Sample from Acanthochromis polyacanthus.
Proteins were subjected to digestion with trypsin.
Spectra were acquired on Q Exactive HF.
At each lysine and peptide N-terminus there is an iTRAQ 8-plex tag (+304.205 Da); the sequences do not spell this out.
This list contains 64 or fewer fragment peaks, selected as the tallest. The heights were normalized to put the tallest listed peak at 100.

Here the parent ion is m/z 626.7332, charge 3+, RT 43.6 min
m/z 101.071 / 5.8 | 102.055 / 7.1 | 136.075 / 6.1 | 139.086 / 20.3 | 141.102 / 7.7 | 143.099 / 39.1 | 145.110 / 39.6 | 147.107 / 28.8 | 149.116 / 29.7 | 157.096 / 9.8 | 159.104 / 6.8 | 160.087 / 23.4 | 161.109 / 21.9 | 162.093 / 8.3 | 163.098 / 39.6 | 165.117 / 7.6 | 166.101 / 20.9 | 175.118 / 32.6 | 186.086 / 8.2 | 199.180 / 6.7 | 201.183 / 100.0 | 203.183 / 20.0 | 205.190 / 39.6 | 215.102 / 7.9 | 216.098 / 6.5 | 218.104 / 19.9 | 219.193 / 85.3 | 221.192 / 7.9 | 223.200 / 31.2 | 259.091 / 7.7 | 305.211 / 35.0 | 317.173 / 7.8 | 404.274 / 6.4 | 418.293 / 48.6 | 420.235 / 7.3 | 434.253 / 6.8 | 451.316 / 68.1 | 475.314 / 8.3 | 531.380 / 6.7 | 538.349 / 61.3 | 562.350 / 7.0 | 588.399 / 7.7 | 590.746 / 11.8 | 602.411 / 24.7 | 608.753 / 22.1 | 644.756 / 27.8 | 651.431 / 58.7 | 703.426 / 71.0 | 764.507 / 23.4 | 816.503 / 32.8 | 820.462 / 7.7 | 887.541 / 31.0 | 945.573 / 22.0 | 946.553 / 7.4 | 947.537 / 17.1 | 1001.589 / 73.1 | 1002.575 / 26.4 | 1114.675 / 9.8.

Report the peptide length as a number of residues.
12 residues long.

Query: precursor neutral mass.
By the relation M = (m/z − 1.00728) × 3, M is 1877.178 Da.

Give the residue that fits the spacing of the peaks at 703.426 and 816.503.
The distance between the peaks is 113.077, which fits the residue mass of leucine or isoleucine (L/I), 113.084.

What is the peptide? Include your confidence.
LGIDLANLLLSK - 0.99

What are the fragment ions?
whole tag at 305.21, b1+ at 418.29, y1+ at 451.32, b2+ at 475.31, y2+ at 538.35, b3+ at 588.40, y3+ at 651.43, b4+ at 703.43, y4+ at 764.51, b5+ at 816.50, b6+ at 887.54, b7+ at 1001.59, b8+ at 1114.68

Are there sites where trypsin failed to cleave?
There are none.

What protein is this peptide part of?
hydroxymethylbilane synthase (A0A3Q1EG31), residues 288 to 299.